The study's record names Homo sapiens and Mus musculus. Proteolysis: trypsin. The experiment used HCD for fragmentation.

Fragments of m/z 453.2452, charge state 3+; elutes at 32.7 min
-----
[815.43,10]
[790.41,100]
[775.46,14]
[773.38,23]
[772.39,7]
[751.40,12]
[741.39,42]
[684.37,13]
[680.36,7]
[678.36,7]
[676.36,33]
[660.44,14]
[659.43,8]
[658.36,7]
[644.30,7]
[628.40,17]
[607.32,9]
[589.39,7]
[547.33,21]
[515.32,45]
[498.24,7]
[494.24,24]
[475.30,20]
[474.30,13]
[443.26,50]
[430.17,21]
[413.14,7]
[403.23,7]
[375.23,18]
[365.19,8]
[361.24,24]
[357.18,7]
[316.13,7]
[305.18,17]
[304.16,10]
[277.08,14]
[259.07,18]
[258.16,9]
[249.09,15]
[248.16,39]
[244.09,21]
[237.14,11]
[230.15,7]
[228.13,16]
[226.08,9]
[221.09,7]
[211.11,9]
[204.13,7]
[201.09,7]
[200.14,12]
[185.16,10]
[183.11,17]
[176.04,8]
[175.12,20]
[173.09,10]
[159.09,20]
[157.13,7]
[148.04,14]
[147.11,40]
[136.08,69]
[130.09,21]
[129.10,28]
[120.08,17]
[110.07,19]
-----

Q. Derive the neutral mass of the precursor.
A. 1356.714 Da, calculated as (m/z − 1.00728) × 3.

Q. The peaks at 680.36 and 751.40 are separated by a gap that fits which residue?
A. A difference of 71.04 is observed; it matches alanine (A), residue mass 71.04.

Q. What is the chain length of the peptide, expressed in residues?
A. Peptide length = 11 residues.

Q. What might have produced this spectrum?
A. HVQELAEQLYK
Confidence in the match: 90%

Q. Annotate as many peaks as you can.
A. 110.07 -> imm(H), 129.10 -> y1-H2O, 130.09 -> y1-NH3, 136.08 -> imm(Y), 147.11 -> y1, 237.14 -> b2, 304.16 -> b5 2+, 365.19 -> b3, 494.24 -> b4, 607.32 -> b5, 678.36 -> b6, 680.36 -> y5, 751.40 -> y6
Probably mixed in: INEWLTK [z=2] - 228.13 -> b2, 248.16 -> y2, 357.18 -> b3, 361.24 -> y3, 547.33 -> y4, 676.36 -> y5, 790.41 -> y6